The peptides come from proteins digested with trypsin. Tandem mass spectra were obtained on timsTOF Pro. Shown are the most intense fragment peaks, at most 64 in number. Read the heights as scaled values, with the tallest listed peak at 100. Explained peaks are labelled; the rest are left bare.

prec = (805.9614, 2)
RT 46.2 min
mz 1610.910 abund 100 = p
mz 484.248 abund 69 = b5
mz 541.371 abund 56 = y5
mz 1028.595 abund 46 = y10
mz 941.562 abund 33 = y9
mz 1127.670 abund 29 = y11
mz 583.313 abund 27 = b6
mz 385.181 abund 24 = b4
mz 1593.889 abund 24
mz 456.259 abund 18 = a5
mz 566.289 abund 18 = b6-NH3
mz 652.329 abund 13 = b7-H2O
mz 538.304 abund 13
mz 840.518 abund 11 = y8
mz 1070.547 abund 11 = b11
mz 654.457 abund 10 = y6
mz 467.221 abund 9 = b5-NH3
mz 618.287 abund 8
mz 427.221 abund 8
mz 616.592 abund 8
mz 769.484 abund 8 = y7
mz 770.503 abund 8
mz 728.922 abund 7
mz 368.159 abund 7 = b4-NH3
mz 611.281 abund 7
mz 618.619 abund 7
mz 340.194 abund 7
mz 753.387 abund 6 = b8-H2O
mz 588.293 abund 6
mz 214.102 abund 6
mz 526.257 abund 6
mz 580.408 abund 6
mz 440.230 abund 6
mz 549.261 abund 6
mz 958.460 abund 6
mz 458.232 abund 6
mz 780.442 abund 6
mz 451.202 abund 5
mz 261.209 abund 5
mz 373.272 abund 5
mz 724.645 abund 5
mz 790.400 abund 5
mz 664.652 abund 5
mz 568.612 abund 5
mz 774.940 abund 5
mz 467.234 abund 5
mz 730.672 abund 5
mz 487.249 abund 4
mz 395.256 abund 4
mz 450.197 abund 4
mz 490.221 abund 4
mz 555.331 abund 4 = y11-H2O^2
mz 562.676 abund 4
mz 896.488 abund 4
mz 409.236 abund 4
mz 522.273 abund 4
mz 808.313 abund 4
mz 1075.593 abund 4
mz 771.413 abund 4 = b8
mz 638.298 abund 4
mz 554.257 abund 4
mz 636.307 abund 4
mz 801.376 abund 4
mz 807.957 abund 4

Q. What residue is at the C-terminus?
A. It is lysine (K).

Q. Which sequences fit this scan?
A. VGNNVVSTADLPALIK
How sure: confident, 99%

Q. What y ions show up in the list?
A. y5, y6, y7, y8, y9, y10 and y11.

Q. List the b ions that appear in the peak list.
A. b4, b5, b6, b8 and b11.

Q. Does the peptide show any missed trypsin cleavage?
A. No site was missed.

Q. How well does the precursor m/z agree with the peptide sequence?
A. The error is +2.7 ppm relative to the theoretical m/z of 805.9592.